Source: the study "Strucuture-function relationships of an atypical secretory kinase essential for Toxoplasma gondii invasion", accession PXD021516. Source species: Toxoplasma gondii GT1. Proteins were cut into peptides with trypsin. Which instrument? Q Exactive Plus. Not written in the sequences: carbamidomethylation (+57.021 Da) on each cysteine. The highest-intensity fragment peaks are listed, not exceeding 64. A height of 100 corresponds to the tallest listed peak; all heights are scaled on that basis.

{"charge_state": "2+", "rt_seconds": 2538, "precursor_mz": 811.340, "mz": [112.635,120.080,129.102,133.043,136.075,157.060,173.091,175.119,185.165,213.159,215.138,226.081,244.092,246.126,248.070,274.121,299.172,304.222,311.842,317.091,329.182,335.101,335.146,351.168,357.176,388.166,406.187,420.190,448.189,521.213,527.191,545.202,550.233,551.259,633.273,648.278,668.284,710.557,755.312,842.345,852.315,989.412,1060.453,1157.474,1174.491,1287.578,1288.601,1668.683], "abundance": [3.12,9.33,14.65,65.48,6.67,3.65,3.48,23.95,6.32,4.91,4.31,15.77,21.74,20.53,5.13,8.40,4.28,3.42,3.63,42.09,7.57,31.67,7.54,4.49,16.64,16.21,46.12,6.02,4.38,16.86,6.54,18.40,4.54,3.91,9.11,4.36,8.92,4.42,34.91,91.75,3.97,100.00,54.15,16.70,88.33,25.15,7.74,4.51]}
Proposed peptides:
* SSCLNAFSSFDACR (confidence 0.99)
Modifications: only the fixed ones
Formula: C66H100N20O24S2
Calculated monoisotopic mass: 1620.6661 Da
Bonds covered: 11 of 13
Source protein: Putative myosin heavy chain (TGGT1_258060, S7W7F1)
Position in protein: 153-166
Organism: Toxoplasma gondii
Measured neutral mass: 1620.665 Da
Stretches of unproven order: S1-C3
What each peak is:
- y(1), 175.119
- y(2), 335.146
- y(3), 406.187
- y(4), 521.213
- y(5), 668.284
- y(6), 755.312
- y(7), 842.345
- y(8), 989.412
- y(9), 1060.453
- y(10), 1174.491
- y(11), 1287.578
- b(3), 335.101
- b(4), 448.189
- b(6), 633.273
- y(10)-NH3, 1157.474
- b(2)-H2O, 157.060
- b(3)-H2O, 317.091
- b(5)-NH3, 545.202
- a(4), 420.190
- CL-CO internal, 246.126
- SC internal, 248.070
- CL internal, 274.121
- LNA internal, 299.172
- CLN internal, 388.166
- immonium F, 120.080
- immonium C(cam), 133.043